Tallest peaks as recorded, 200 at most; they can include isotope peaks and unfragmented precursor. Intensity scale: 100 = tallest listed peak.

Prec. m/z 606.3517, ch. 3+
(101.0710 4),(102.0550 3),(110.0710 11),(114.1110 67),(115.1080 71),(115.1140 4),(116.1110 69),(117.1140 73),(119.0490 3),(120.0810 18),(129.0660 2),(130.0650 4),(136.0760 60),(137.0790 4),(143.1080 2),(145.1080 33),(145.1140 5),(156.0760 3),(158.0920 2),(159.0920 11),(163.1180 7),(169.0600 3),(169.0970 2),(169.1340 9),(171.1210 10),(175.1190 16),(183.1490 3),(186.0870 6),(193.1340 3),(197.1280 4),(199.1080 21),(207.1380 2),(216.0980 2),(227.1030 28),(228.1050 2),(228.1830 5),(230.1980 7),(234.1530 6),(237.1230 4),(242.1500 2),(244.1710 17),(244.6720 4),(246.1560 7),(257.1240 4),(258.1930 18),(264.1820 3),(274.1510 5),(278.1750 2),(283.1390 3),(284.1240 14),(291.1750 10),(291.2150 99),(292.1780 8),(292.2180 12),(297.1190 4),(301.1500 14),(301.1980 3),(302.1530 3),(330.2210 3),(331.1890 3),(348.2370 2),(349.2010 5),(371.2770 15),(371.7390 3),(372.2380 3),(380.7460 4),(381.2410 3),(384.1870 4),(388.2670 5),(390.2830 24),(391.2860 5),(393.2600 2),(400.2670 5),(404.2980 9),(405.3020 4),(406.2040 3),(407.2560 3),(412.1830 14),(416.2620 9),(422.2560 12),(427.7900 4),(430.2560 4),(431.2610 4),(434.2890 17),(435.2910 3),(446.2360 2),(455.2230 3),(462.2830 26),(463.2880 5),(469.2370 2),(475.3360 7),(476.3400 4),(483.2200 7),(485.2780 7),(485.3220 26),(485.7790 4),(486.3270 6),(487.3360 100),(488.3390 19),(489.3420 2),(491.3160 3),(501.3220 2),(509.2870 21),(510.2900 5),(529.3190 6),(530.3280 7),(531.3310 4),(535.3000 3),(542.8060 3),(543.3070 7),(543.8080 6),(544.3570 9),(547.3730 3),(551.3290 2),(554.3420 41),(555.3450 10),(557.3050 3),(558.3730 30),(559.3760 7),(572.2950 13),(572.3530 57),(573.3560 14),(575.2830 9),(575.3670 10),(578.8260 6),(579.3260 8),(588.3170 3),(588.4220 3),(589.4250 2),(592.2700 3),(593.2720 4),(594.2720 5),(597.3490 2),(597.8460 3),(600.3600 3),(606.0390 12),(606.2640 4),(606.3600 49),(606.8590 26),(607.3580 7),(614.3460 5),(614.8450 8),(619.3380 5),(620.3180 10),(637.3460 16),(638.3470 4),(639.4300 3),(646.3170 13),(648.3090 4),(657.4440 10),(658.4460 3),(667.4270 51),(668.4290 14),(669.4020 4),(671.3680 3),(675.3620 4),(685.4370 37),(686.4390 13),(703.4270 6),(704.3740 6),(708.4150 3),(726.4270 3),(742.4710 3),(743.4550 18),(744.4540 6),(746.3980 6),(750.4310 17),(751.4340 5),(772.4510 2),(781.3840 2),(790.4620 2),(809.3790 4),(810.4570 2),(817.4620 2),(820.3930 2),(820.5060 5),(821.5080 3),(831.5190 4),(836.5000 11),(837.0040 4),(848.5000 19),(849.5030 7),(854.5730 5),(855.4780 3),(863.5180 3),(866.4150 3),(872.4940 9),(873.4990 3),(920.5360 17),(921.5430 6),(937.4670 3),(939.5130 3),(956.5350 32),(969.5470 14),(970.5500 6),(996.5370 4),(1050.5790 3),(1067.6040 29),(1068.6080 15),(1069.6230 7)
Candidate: [iTRAQ4plex]-LINSLYPEGQAPVK[iTRAQ4plex]
How sure: 0.99
Elemental formula: C78[13C]6H137N19[15N]2O23
Explained intensity: 59%
Protein match: Transgelin-2 (Tagln2, Q9WVA4)
Protein positions: 65-78
Measured neutral mass: 1816.033 Da
Order not shown by the fragments: G9-Q10
Assignments: 291.2150 [y1]; 390.2830 [y2]; 487.3360 [y3]; 244.1710 [y3++]; 558.3730 [y4]; 743.4550 [y6]; 872.4940 [y7]; 969.5470 [y8]; 485.2780 [y8++]; 258.1930 [b1]; 371.2770 [b2]; 485.3220 [b3]; 572.3530 [b4]; 685.4370 [b5]; 848.5000 [b6]; 669.4020 [y5-NH3]; 726.4270 [y6-NH3]; 614.3460 [y10-H2O++]; 554.3420 [b4-H2O]; 667.4270 [b5-H2O]; 230.1980 [a1]; 544.3570 [a4]; 657.4440 [a5]; 820.5060 [a6]; 158.0920 [internal GQ-CO]; 169.0970 [internal AP]; 169.1340 [internal PV-CO]; 186.0870 [internal GQ]; 197.1280 [internal PV]; 199.1080 [internal PE-CO]; 227.1030 [internal PE]; 257.1240 [internal GQA]; 284.1240 [internal PEG]; 412.1830 [internal PEGQ]; 483.2200 [internal PEGQA]; 101.0710 [immonium Q]; 102.0550 [immonium E]; 136.0760 [immonium Y]; 145.1080 [whole tag]; 114.1110 [tag reporter]; 115.1080 [tag reporter]; 115.1140 [tag reporter]; 116.1110 [tag reporter]; 117.1140 [tag reporter]; 137.0790 [immonium Y isotope]; 228.1050 [internal PE isotope]; 244.6720 [y3++ isotope]; 292.2180 [y1 isotope]; 391.2860 [y2 isotope]; 485.7790 [y8++ isotope]; 486.3270 [b3 isotope]; 488.3390 [y3 isotope]; 489.3420 [y3 2nd isotope]; 555.3450 [b4-H2O isotope]; 559.3760 [y4 isotope]; 573.3560 [b4 isotope]; 658.4460 [a5 isotope]; 668.4290 [b5-H2O isotope]; 686.4390 [b5 isotope]; 744.4540 [y6 isotope]; 821.5080 [a6 isotope]; 849.5030 [b6 isotope]; 873.4990 [y7 isotope]; 970.5500 [y8 isotope]

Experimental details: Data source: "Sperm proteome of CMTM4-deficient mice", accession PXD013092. The sample was sourced from Mus musculus. Experimental condition: material: sperm; itraq mix: Cmtm4 knockout and wild type. The peptides result from digestion with trypsin. Instrument | Q Exactive.